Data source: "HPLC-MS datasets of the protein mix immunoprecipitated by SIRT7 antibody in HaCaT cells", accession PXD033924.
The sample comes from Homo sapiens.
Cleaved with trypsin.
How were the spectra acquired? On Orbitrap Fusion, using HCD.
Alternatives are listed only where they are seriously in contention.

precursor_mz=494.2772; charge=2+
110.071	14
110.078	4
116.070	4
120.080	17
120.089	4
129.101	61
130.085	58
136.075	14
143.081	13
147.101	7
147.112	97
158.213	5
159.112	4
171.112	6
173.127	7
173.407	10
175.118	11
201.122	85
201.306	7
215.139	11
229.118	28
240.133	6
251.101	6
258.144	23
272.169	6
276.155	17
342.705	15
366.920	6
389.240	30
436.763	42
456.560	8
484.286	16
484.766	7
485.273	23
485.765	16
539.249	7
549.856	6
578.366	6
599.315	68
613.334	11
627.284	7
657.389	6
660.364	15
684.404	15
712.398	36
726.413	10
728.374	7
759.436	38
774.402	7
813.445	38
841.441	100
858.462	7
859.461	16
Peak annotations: y1 +K = 147.112, y2 +E = 276.155, y3 +L = 389.240, y5 +RD = 660.364, y6 +V = 759.436, y7²⁺ +L = 436.763, b2 +DL = 229.118, b4 +VR = 484.286, b5 +D = 599.315, b6 +L = 712.398, b7 +E = 841.441, y1-H2O = 129.101, y1-NH3 = 130.085, y2-H2O = 258.144, a2 = 201.122, a6 = 684.404, a7 = 813.445, parent-H2O²⁺ = 485.273, parent-NH3²⁺ = 485.765
Candidate sequences:
1. DLVRDLEK, 99%
Molecular formula: C42H74N12O15; Calculated mass: 986.5397 Da; Error: +0.2 ppm; Species: Homo sapiens; Measured neutral mass: 986.540 Da; Stretches of unproven order: none